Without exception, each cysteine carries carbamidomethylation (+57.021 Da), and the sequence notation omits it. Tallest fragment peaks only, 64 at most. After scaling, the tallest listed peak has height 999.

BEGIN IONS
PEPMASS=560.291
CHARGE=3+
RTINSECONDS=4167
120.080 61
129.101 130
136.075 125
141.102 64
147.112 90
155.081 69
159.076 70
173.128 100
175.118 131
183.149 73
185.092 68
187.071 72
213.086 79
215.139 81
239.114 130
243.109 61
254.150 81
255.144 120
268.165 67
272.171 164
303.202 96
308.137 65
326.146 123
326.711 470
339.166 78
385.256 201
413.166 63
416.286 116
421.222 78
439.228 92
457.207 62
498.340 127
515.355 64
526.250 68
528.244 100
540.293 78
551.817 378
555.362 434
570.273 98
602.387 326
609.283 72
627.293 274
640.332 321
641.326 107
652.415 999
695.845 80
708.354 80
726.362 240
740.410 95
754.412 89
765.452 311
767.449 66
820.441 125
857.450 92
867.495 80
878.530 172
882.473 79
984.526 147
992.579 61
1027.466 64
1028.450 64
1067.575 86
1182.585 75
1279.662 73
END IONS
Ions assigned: 175.118 = y1 +R | 272.171 = y2 +P | 385.256 = y3 +L | 498.340 = y4 +I | 555.362 = y5 +G | 652.415 = y6 +P | 326.711 = y6++ | 767.449 = y7 +D | 882.473 = y8 +D | 239.114 = b2 +TH | 326.146 = b3 +S | 439.228 = b4 +I | 570.273 = b5 +M | 627.293 = b6 +G | 726.362 = b7 +V | 255.144 = y2-NH3 | 308.137 = b3-H2O | 421.222 = b4-H2O | 609.283 = b6-H2O | 708.354 = b7-H2O | 155.081 = internal PG | 159.076 = internal AD-CO | 185.092 = internal DP-CO | 187.071 = internal AD | 213.086 = internal DP | 268.165 = internal PGI
Leading candidate: THSIMGVADDPGILPR
Est. probability: 99%
Molecular formula: C72H119N21O23S; Calculated monoisotopic mass: 1677.8508 Da; From protein: Kinesin heavy chain, putative (TGME49_273560, A0A125YU28); Organism: Toxoplasma gondii; Neutral mass: 1677.851 Da
Probably co-isolated: QNLYSVLGVK (2+), giving 147.112 = y1 | 243.109 = b2 | 303.202 = y3 | 416.286 = y4 | 515.355 = y5 | 602.387 = y6 | 765.452 = y7 | 878.530 = y8 | 992.579 = y9

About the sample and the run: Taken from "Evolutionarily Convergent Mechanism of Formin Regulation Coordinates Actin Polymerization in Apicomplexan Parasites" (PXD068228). Source species: Toxoplasma gondii ME49. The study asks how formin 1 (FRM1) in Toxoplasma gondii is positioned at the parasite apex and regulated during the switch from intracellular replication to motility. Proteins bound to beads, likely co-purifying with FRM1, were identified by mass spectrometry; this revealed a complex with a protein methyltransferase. Sample details: strain: ME49; extract: in-gel tryptic digest. Digestion enzyme: trypsin. Spectra were acquired on Orbitrap Eclipse.